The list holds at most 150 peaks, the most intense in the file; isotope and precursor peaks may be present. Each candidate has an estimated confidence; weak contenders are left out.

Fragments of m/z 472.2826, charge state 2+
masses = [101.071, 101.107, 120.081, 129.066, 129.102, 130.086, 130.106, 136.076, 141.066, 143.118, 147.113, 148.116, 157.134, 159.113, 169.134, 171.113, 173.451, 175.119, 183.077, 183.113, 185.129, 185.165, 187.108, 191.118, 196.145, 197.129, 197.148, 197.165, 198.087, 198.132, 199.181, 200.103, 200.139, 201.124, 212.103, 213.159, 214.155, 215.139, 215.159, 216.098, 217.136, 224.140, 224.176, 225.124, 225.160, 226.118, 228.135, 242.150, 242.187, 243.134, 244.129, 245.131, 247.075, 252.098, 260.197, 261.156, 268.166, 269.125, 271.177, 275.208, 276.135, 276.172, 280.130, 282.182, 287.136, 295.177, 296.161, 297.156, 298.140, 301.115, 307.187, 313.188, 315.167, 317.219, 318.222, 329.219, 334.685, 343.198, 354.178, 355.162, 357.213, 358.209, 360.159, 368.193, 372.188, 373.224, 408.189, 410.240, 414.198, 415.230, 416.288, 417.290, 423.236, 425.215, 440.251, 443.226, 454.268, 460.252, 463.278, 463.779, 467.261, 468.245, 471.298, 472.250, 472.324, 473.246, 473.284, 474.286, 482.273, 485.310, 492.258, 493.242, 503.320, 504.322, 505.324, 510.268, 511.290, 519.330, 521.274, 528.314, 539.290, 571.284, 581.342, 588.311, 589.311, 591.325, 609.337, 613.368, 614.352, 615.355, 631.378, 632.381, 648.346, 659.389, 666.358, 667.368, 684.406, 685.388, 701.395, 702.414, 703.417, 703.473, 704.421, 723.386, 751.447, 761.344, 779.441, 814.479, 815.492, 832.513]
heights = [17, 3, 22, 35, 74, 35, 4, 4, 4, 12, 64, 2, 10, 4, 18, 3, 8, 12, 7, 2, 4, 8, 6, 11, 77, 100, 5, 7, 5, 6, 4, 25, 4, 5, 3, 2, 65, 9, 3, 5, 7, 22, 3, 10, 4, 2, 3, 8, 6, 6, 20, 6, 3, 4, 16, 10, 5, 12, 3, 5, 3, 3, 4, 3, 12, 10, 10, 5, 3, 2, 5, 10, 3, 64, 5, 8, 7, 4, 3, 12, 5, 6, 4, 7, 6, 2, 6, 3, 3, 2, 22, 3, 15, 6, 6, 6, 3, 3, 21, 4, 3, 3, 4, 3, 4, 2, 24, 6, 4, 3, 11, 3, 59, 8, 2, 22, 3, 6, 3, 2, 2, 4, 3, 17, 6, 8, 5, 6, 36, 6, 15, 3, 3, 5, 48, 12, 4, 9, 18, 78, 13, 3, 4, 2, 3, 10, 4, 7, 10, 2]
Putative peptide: QIAQSVGIK [secure, 99%]
Elemental formula: C41H74N12O13 | Precursor error: +0.9 ppm | Matched intensity: 58% | Backbone bonds with an ion: 8 of 8 | Taxon: Fusobacterium nucleatum | Order not shown by the fragments: none
What each peak is:
a1: 101.071
immonium K: 101.107
y1-H2O: 129.102
y1-NH3: 130.086
y1-H2O M+1: 130.106
int. GI-CO: 143.118
y1: 147.113
y1 M+1: 148.116
int. IA-CO: 157.134
int. SV-CO: 159.113
int. GI: 171.113
int. IA: 185.129
int. SV: 187.108
int. QS-H2O: 198.087
int. AQ: 200.103
a2: 214.155
a2 M+1: 215.159
int. QS: 216.098
b2-H2O: 224.140
b2-NH3: 225.124
int. SVG-H2O: 226.118
b2: 242.150
y2-H2O: 242.187
int. SVG: 244.129
int. SVG M+1: 245.131
y2: 260.197
int. AQS-H2O: 269.125
int. AQS: 287.136
b3-H2O: 295.177
b3-NH3: 296.161
int. QSV-H2O: 297.156
y6-H2O++: 307.187
b3: 313.188
int. QSV: 315.167
y3: 317.219
y3 M+1: 318.222
y7-NH3++: 343.198
int. SVGI: 357.213
int. QSVG: 372.188
y4: 416.288
y4 M+1: 417.290
b4-H2O: 423.236
prec-H2O++: 463.278
prec-H2O++ M+1: 463.779
y5-H2O: 485.310
y5: 503.320
y5 M+1: 504.322
y5 M+2: 505.324
b5-H2O: 510.268
b6-H2O: 609.337
y6-H2O: 613.368
y6-NH3: 614.352
y6-NH3 M+1: 615.355
y6: 631.378
y6 M+1: 632.381
b7-H2O: 666.358
y7-H2O: 684.406
y7-NH3: 685.388
y7: 702.414
y7 M+1: 703.417
y7 M+2: 704.421
b8-H2O: 779.441
y8: 815.492

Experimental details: This sample is of Fusobacterium nucleatum subsp. nucleatum ATCC 23726 origin. Experimental condition: strain: ATCC 23726; material: cells; genome: NZ_CP028109.1. Proteins were cut into peptides with trypsin. Instrument: Orbitrap Fusion, HCD.